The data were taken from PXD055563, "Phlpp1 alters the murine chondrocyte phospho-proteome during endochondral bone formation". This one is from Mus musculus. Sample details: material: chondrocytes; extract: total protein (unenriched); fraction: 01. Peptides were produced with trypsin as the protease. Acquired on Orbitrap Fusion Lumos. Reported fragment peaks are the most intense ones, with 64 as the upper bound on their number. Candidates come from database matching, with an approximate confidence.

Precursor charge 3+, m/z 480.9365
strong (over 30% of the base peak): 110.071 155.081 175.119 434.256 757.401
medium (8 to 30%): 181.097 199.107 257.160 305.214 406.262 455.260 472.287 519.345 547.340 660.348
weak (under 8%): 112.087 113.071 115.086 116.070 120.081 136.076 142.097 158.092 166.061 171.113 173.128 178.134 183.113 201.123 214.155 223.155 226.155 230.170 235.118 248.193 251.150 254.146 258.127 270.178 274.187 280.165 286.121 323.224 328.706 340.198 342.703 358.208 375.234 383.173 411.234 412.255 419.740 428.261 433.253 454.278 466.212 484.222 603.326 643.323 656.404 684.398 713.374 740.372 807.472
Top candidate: [TMTpro]-ELHPGMPTVR
P(correct): 0.99
Mods: a TMTpro tag on the N-terminus
Elemental formula: C57[13C]7H106N16[15N]2O17S
Monoisotopic mass: 1439.7880 Da
Mass error: -0.2 ppm
Intensity explained: 87%
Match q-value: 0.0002
Assigned peaks: 110.07 imm. H, 112.09 imm. R-NH3, 155.08 int. PG, 158.09 y1-NH3, 171.11 int. PT-CO, 173.13 int. TV-CO, 175.12 y1, 181.10 int. PT-H2O, 183.11 int. TV-H2O, 199.11 int. PT, 201.12 int. TV, 223.16 int. LH-CO, 235.12 int. HP, 251.15 int. LH, 257.16 y2-NH3, 274.19 y2, 286.12 int. PGM, 305.21 intact tag, 342.70 b3++, 358.21 y3-NH3, 375.23 y3, 383.17 int. PGMP, 406.26 a1, 419.74 b5++, 434.26 b1, 454.28 y4-H2O, 455.26 y4-NH3, 472.29 y4, 484.22 int. PGMPT, 519.35 a2, 547.34 b2, 603.33 y5, 643.32 y6-NH3, 656.40 a3, 660.35 y6, 684.40 b3, 740.37 y7-NH3, 757.40 y7